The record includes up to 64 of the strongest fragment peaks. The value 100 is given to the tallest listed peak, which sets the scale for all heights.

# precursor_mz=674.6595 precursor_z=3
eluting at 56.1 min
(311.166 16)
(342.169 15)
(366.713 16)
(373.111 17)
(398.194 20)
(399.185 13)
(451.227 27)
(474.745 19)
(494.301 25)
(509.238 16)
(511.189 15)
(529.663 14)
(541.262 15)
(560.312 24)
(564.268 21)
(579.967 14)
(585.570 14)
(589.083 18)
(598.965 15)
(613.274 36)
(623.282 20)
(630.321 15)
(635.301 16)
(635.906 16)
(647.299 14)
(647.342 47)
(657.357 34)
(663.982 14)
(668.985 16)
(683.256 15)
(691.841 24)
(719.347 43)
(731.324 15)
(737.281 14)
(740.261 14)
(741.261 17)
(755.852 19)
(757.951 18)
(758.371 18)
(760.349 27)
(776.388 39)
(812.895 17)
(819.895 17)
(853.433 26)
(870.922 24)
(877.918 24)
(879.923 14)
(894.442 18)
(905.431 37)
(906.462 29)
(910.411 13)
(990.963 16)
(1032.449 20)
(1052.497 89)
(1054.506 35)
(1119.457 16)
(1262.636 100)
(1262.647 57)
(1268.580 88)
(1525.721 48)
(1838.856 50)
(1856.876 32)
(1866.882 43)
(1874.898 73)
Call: FSQM[+15.9949]LHPIFEESSNIAR
Probability correct: 0.99
Matched intensity: 34%; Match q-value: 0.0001; Protein match: Endoplasmic reticulum protein 44 (erp44, A0A8C9WWT7)
Identified fragments:
y5 560.312
y6 647.342
y7 776.388
y8 905.431
y9 1052.497
y11 1262.636
y15++ 894.442
y16 1874.898
b5 623.282
b6 760.349
y6-NH3 630.321
y7-H2O 758.371
y12-NH3++ 691.841
y16-H2O 1856.876
parent-NH3+++ 668.985

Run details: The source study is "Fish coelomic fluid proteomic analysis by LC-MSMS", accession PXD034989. Proteolytic enzyme: trypsin. What were the spectra measured on? timsTOF Pro.